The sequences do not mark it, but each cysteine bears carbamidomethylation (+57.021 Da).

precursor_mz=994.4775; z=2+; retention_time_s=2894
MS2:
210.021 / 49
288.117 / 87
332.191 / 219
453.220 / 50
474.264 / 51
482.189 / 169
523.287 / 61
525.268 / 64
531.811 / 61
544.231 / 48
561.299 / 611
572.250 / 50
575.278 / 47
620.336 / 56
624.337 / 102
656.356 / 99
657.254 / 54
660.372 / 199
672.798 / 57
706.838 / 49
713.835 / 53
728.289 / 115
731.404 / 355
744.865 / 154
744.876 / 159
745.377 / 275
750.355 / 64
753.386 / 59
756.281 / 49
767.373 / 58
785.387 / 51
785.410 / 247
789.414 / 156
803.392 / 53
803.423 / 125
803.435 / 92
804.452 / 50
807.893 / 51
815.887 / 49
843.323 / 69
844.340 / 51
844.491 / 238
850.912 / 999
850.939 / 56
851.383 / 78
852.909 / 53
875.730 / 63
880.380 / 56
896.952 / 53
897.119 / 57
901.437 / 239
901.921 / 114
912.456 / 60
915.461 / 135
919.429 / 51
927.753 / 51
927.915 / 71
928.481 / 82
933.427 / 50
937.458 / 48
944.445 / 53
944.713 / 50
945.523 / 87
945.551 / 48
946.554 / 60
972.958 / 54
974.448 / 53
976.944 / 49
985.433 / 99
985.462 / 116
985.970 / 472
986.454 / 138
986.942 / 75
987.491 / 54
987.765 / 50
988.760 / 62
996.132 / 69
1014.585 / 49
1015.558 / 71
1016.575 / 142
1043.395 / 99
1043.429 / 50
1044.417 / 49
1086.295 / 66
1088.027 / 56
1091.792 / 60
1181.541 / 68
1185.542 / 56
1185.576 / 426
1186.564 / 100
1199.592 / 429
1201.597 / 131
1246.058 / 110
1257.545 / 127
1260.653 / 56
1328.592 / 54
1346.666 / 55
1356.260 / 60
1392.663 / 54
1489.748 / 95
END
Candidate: GETPDPMDEATLAVSAAQGK
Conf.: firm
Modified residues: none
Chemical formula: C82H134N22O33S
Mass error: +10.1 ppm
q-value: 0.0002
Organism: Candidatus Lokiarchaeum
Observed mass: 1986.940 Da
Residues whose order the peaks leave open: G1-E2, P4-D5, P6-M7, Q18-K20
Peak assignments: 288.12 [b3+], 332.19 [y3+], 474.26 [y5+], 482.19 [b5-H2O+], 561.30 [y6+], 660.37 [y7+], 728.29 [b7+], 731.40 [y8+], 744.88 [y15++], 745.38 [y15++ 13C], 843.32 [b8+], 844.49 [y9+], 850.91 [y17++], 901.44 [y18++], 945.52 [y10+], 985.46 [precursor-H2O++], 985.97 [precursor-NH3++], 1016.58 [y11+], 1043.40 [b10+], 1257.55 [b12+], 1260.65 [y13+], 1328.59 [b13+]

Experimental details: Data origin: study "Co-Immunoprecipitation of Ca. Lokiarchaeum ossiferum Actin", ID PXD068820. The sample is from Candidatus Lokiarchaeum ossiferum. Experimental condition: material: formaldehyde-crosslinked cell lysate; treatment: IgG beads (control); extract: immunoprecipitation, on-bead digest. Proteins were subjected to digestion with trypsin. Run on timsTOF HT.